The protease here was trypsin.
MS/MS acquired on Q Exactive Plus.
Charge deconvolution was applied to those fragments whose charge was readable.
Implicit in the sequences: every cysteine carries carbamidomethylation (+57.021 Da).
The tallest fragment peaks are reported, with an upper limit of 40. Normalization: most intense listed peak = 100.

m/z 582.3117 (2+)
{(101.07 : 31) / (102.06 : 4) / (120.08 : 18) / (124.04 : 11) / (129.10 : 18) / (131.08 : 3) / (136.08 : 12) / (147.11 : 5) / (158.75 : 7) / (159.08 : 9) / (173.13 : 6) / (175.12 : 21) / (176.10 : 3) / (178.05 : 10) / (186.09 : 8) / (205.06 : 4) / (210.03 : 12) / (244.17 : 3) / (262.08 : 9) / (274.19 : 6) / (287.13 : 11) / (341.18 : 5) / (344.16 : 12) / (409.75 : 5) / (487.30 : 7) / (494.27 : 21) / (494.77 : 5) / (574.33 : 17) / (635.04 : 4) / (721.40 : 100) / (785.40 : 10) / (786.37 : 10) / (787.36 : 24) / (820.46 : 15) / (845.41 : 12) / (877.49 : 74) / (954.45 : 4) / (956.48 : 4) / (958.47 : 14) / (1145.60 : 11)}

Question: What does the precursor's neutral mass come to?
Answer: 1162.609 Da; that is (m/z − 1.00728) times 2.

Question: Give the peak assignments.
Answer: Imm-Q at 101.07 | Imm-F at 120.08 | a2 at 131.08 | b2 at 159.08 | y1 at 175.12 | internal-GQ at 186.09 | y2 at 274.19 | b3 at 287.13 | b4 at 344.16 | y4 at 487.30 | y9-H2O 2+ at 494.27 | y9-NH3 2+ at 494.77 | y5 at 574.33 | y6 at 721.40 | y7 at 820.46 | y8 at 877.49

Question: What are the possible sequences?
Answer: TGQGVFSNVVR
Estimated confidence: confident

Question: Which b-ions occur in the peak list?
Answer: b2, b3 and b4.

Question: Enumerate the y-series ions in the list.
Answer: y1, y2, y4, y5, y6, y7 and y8.